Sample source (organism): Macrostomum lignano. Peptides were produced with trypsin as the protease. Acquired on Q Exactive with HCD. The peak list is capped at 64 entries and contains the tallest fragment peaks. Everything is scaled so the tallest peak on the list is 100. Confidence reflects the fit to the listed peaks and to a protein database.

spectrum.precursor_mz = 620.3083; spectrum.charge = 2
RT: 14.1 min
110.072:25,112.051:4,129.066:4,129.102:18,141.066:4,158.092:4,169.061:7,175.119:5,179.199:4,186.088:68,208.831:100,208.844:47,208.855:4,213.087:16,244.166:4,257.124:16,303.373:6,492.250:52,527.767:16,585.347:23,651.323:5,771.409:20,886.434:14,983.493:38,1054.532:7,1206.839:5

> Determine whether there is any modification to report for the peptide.
The answer is no.

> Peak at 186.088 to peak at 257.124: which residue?
Gap 71.036: alanine (A), residue mass 71.037.

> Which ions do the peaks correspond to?
y2 +PK 244.166
y5 +GQR 585.347
y7 +AD 771.409
y8 +D 886.434
y9 +P 983.493
y9^2 492.250
y10 +A 1054.532
y10^2 527.767
b2 +AN 186.088
b3 +A 257.124
y1-H2O 129.102
b2-NH3 169.061
a2 158.092
PD internal 213.087

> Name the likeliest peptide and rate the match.
ANAPDADGQRPK (0.99)

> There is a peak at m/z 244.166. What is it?
m/z: 244.166 | Ion: y2 | Description: the last 2 residues (PK), charge 1+